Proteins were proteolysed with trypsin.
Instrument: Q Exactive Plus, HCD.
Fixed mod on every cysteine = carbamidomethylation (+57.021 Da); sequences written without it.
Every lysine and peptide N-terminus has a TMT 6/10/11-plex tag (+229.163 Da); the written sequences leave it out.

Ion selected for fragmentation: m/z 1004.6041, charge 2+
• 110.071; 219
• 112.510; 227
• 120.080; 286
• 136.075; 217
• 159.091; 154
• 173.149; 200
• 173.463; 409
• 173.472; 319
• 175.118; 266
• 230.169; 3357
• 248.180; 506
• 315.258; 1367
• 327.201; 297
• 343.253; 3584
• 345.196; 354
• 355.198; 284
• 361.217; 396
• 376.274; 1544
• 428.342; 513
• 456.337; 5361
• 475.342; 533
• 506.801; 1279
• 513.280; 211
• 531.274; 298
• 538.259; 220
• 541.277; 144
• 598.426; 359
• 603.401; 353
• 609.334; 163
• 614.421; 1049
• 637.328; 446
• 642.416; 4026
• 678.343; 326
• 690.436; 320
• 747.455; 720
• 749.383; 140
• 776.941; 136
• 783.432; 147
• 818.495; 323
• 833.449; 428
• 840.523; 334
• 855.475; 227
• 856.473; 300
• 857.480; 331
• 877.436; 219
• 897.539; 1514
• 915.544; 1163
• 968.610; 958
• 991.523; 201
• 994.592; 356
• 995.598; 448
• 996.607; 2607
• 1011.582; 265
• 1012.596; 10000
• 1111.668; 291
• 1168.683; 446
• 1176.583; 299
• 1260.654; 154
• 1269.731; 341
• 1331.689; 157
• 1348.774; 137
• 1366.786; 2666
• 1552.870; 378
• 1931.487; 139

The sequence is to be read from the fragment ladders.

The precursor, m/z 1004.6041 with charge state 2+, has neutral mass 2007.194 Da.

y ions, from the C-terminus, starting at water plus a proton (19.018):
y1 376.274: +357.256 = K(+229.16)
y2 475.342: +99.068 = V
y3 603.401: +128.059 = Q
y4 690.436: +87.035 = S
y5 747.455: +57.019 = G
y6 818.495: +71.040 = A
y7 915.544: +97.049 = P
y8 1012.596: +97.052 = P
y9 1111.668: +99.072 = V
y10 1168.683: +57.015 = G
y11 1269.731: +101.048 = T
y12 1366.786: +97.055 = P
y13 1552.870: +186.084 = W
What remains between the final y ion and the whole peptide (MH+)? 455.33 = perhaps L/I + L/I, after taking off the terminal +229.16

b ladder, read from the N-terminal end, beginning with a proton (1.007):
b1 343.253: +342.246 = L/I with the terminal +229.16
b2 456.337: +113.084 = L/I
b3 642.416: +186.079 = W
b5 840.523: +198.107 = a gap (could be P + T, in either order)
b6 897.539: +57.016 = G
b7 996.607: +99.068 = V

We match the spectrum to IIWPTGVPPAGSQVK, calculated mass 2007.192 Da. Note that the steps do not separate L from I.

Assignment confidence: very strong
Assigned peaks: 159.09 -> imm W; 230.17 -> tag ion; 315.26 -> a1; 343.25 -> b1; 355.20 -> internal PTGV; 376.27 -> y1; 428.34 -> a2; 456.34 -> b2; 475.34 -> y2; 506.80 -> y8(2+); 538.26 -> internal PPAGSQ; 603.40 -> y3; 614.42 -> a3; 642.42 -> b3; 690.44 -> y4; 747.46 -> y5; 776.94 -> y13(2+); 818.50 -> y6; 840.52 -> b5; 897.54 -> b6; 915.54 -> y7; 968.61 -> a7; 994.59 -> y8-H2O; 995.60 -> precursor-H2O(2+); 996.61 -> b7; 1012.60 -> y8; 1111.67 -> y9; 1168.68 -> y10; 1269.73 -> y11; 1348.77 -> y12-H2O; 1366.79 -> y12; 1552.87 -> y13